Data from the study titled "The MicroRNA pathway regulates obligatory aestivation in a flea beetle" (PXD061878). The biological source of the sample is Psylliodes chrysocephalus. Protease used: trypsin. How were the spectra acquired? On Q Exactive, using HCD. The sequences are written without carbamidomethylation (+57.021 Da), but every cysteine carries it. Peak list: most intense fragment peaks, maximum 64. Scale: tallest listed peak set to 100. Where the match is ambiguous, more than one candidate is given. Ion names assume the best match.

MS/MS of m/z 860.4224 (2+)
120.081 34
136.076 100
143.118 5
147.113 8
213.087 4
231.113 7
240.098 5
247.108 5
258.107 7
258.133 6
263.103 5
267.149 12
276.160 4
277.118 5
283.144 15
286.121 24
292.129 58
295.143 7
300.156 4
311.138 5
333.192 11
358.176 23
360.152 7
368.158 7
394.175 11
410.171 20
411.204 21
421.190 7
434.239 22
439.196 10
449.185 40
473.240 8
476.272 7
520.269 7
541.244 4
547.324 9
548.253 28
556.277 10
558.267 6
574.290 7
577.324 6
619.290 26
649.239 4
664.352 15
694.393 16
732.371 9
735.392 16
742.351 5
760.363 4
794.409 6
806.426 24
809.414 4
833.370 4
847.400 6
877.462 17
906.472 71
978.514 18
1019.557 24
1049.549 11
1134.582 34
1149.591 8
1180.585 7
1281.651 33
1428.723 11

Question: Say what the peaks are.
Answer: immonium F 120.081, immonium Y 136.076, y1 147.113, int(PD) 213.087, int(FD) 263.103, int(FF-CO) 267.149, int(YF-CO) 283.144, b3 292.129, int(FF) 295.143, int(YF) 311.138, y2 333.192, int(GYF) 368.158, int(FFD) 410.171, a4 411.204, b4-H2O 421.190, y3 434.239, b4 439.196, int(FDLP) 473.240, y4 547.324, int(PDFLT) 574.290, y5 694.393, int(PDFLTW) 760.363, y6 809.414, y7 906.472, y8 1019.557, y9 1134.582, y10 1281.651, y11 1428.723

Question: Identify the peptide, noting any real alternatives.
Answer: AGYFFDLPDFLTWK
Conf.: 0.99

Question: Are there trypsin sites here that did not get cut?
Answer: No missed sites.